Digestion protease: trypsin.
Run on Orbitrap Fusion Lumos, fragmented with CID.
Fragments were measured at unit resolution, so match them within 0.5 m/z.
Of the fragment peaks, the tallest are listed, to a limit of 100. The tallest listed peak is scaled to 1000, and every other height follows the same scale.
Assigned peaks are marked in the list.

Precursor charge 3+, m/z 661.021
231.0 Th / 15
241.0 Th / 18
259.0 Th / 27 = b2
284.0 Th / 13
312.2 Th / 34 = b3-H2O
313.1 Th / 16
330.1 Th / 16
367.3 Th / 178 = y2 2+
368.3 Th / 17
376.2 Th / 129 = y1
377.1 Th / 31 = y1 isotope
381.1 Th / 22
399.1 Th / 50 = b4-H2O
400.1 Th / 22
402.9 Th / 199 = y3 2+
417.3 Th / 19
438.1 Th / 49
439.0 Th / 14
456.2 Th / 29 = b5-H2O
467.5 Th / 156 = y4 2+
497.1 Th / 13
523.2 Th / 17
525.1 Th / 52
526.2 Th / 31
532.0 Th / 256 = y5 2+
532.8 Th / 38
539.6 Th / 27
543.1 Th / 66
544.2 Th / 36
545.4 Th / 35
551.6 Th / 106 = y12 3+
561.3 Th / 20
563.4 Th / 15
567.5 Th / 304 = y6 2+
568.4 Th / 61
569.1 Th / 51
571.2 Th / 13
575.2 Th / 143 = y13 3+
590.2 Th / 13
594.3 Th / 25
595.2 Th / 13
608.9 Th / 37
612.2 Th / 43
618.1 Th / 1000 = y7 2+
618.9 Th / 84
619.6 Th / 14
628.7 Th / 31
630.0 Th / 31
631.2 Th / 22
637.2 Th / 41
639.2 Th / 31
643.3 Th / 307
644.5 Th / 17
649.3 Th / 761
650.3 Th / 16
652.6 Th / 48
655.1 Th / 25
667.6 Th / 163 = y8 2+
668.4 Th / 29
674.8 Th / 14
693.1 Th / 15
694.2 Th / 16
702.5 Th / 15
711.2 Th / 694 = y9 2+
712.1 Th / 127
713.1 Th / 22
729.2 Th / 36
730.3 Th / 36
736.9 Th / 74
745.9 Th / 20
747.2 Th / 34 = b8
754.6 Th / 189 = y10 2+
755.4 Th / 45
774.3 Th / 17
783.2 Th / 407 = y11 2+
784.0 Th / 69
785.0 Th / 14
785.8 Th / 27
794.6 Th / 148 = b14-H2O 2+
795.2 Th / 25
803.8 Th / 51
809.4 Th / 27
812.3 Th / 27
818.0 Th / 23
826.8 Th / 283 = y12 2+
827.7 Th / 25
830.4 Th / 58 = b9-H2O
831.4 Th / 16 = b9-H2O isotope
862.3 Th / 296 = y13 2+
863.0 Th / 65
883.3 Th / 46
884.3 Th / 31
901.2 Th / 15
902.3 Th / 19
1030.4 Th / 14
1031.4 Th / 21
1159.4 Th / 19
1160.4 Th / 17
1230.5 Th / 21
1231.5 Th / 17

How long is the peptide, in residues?
Number of residues: 15.

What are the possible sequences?
EEASGSSVTAEEAK(tmt)K(tmt)
Est. probability: 99%
Alternatives: none found

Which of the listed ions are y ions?
y1, y2, y3, y4, y5, y6, y7, y8, y9, y10, y11, y12 and y13.

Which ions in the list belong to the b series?
b2 and b8.

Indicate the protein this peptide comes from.
X-ray repair cross-complementing protein 5 (XRCC5, P13010), residues 689 to 703.